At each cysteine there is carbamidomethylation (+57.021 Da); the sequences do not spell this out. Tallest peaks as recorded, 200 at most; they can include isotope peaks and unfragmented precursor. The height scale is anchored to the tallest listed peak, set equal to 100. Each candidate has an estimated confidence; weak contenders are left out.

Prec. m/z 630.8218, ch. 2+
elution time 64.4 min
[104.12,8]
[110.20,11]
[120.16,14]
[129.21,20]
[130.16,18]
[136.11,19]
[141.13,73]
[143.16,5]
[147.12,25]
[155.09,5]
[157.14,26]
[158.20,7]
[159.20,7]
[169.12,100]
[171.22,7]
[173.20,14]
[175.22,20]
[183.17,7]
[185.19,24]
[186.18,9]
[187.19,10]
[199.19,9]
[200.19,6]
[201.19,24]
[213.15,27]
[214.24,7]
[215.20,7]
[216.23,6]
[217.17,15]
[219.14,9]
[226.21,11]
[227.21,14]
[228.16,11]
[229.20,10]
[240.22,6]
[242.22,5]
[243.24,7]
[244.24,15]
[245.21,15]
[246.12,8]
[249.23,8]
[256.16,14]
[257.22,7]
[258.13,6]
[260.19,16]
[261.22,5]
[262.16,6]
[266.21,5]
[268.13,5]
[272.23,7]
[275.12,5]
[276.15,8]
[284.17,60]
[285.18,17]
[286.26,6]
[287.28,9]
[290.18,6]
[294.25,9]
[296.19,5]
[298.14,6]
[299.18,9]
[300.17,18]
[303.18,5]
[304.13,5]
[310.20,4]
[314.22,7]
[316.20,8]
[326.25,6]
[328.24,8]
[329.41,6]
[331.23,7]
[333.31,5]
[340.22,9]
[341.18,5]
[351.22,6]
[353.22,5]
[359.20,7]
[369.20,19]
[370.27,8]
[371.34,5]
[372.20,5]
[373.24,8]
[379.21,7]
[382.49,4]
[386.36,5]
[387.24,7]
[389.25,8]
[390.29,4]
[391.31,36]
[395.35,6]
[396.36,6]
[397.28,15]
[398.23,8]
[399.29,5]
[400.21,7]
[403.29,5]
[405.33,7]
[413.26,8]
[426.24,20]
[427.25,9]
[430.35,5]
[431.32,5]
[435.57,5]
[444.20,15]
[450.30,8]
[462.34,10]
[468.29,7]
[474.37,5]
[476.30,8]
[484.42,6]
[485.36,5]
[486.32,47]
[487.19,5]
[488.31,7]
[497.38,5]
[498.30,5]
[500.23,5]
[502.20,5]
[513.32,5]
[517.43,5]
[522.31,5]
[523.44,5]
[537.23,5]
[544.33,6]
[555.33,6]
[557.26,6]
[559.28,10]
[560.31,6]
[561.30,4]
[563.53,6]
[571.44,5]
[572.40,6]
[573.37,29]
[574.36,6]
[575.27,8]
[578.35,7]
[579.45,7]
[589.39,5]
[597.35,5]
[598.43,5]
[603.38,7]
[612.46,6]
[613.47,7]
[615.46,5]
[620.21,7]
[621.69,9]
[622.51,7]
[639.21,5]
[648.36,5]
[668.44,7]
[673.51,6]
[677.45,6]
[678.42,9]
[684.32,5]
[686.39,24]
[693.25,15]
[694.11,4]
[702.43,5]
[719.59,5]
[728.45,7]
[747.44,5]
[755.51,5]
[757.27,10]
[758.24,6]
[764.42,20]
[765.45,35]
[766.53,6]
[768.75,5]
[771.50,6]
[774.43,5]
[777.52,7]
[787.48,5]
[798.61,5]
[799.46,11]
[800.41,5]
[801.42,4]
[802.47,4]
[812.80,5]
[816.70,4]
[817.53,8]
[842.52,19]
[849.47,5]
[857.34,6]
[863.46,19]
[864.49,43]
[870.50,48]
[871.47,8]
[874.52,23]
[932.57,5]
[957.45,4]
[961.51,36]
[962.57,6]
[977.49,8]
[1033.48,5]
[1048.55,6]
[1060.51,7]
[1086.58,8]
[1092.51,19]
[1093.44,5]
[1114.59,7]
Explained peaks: 104.12 is imm. M | 129.21 is y1-18 | 141.13 is a2 | 147.12 is y1 | 169.12 is b2 | 242.22 is y2-18 | 260.19 is y2 | 300.17 is b3 | 359.20 is a4 | 369.20 is b4-18 | 387.24 is b4 | 389.25 is y3 | 426.24 is b5-18 | 444.20 is b5 | 468.29 is y4-18 | 486.32 is y4 | 487.19 is y4 isotope | 555.33 is y5-18 | 557.26 is b6-18 | 573.37 is y5 | 574.36 is y5 isotope | 575.27 is b6 | 621.69 is p-18^2 | 668.44 is y6-18 | 686.39 is y6 | 757.27 is b8-18 | 758.24 is b8-18 isotope | 799.46 is y7-18 | 817.53 is y7 | 874.52 is y8 | 961.51 is y9 | 962.57 is y9 isotope | 1092.51 is y10 | 1093.44 is y10 isotope | 1114.59 is b11
Candidate peptides:
1) [+26.0157]-AAMSGMLSPELK - good, 85%
Precursor mass error: +2.9 ppm
Matched intensity: 30%
Bonds covered: 10 of 11
Order not shown by the fragments: A1-A2

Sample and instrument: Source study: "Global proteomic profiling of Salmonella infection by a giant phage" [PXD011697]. The sample under study is from Salmonella phage SPN3US. Experimental condition: material: cells; medium: M9CA medium with glucose. The digestion used trypsin. For these measurements the instrument was Orbitrap Fusion Lumos. The fragment scans are low resolution (about ±0.5 m/z).